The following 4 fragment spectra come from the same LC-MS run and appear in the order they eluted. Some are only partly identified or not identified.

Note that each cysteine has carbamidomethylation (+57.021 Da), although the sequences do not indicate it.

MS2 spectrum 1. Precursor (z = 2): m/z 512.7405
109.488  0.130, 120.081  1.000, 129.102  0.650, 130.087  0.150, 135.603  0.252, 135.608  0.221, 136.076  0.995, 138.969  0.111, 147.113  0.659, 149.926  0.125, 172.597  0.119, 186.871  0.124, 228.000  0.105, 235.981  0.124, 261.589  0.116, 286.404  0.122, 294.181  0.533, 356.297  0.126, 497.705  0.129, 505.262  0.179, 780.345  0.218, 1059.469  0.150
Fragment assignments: none
Candidate peptides: not identified
Precursor neutral mass: 1023.466 Da

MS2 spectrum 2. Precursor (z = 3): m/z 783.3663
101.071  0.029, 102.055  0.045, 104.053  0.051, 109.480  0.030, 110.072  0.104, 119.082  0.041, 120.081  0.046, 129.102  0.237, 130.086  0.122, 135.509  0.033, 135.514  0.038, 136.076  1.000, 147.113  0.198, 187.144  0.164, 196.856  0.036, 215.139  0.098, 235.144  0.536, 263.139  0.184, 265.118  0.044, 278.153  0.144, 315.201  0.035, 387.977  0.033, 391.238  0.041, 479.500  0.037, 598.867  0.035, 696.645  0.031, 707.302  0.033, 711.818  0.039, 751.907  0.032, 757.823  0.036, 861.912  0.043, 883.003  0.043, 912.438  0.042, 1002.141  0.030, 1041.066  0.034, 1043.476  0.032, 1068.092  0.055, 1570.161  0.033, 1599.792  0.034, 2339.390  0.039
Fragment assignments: none
Candidate peptides: unknown
Precursor neutral mass: 2347.077 Da

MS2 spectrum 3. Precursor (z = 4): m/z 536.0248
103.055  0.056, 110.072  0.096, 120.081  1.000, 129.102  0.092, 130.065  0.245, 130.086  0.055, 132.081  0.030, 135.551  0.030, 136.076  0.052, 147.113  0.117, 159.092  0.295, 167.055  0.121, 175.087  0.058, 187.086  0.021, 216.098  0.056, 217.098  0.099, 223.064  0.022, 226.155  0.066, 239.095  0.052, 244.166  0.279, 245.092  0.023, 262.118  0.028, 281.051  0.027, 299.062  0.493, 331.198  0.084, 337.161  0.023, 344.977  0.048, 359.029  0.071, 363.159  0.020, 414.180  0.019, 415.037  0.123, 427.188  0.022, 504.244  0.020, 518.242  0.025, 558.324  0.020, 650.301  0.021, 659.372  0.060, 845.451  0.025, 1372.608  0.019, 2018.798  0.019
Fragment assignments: 147.113 [y1 +K] | 244.166 [y2 +P] | 331.198 [y3 +S] | 558.324 [y5 +NL] | 659.372 [y6 +T] | 845.451 [y7 +W] | 262.118 [b2 +FN] | 518.242 [b10²⁺] | 129.102 [y1-H2O] | 130.086 [y1-NH3] | 226.155 [y2-H2O] | 245.092 [b2-NH3] | 216.098 [TN internal] | 110.072 [immonium H] | 120.081 [immonium F] | 159.092 [immonium W]
Candidate peptides:
1. FNGGGHINHTIFWTNLSPK with an M+1 precursor: 0.90
Mods: none
Chemical formula: C99H142N28O26
Precursor neutral mass: 2140.070 Da (M+1 peak)

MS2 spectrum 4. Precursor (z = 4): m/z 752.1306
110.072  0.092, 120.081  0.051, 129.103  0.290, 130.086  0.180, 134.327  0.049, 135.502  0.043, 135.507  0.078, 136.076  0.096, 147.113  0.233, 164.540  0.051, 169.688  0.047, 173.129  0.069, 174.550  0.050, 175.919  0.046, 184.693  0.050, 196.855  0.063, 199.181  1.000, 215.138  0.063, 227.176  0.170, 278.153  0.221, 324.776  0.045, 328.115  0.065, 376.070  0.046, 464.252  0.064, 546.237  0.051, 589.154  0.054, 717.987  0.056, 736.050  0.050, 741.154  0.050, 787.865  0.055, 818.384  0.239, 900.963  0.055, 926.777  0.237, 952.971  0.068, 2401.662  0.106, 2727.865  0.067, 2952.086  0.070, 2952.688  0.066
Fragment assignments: none
Candidate peptides: no reliable match
Precursor neutral mass: 3004.493 Da

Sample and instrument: Source species: Mus musculus. Epithelial cells were lysed in boiling SDS buffer, digested with LysC by FASP and fractionated by SAX into pH fractions. Mucus samples were prepared by FASP with guanidinium chloride. Analysis was by nanoLC-MS/MS on a Q Exactive. Sample conditions: fraction: SAX fraction pH 3. The fragments were produced by HCD.